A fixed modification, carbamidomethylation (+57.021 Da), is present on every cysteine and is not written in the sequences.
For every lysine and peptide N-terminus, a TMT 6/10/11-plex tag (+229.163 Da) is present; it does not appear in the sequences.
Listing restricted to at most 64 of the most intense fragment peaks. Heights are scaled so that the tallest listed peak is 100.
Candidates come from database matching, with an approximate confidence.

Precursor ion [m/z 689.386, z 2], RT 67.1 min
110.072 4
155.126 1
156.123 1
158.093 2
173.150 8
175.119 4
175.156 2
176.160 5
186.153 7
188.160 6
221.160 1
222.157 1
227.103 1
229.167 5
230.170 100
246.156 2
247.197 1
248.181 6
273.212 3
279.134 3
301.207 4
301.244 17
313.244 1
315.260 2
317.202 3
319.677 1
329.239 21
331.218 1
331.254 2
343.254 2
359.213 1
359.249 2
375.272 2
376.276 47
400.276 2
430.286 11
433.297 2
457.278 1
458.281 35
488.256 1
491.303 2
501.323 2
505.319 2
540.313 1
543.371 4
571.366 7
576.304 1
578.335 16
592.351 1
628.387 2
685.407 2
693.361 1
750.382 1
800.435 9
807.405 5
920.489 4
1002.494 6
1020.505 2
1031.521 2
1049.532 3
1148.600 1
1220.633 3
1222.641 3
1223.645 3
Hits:
1. VEIGGDSDK: very strong, 99%
Molecular formula: C53[13C]8H102N12[15N]2O21 | Calculated mass: 1376.7553 Da | Backbone bonds with an ion: 8 of 8 | Residues the ladder does not order: none
Interpreted peaks: tag ion (230.170) | a1 (301.244) | b1 (329.239) | y1-NH3 (359.249) | y1 (376.276) | a2 (430.286) | b2 (458.281) | y2 (491.303) | a3 (543.371) | b3 (571.366) | y3 (578.335) | b4 (628.387) | b5 (685.407) | y4 (693.361) | y5 (750.382) | b6 (800.435) | y6 (807.405) | y7 (920.489) | b8 (1002.494) | y8-H2O (1031.521) | y8 (1049.532)

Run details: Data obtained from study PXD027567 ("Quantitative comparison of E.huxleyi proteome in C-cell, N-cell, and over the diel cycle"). Sample source (organism): Emiliania huxleyi. The peptides result from digestion with trypsin. These are HCD spectra acquired on Q Exactive HF.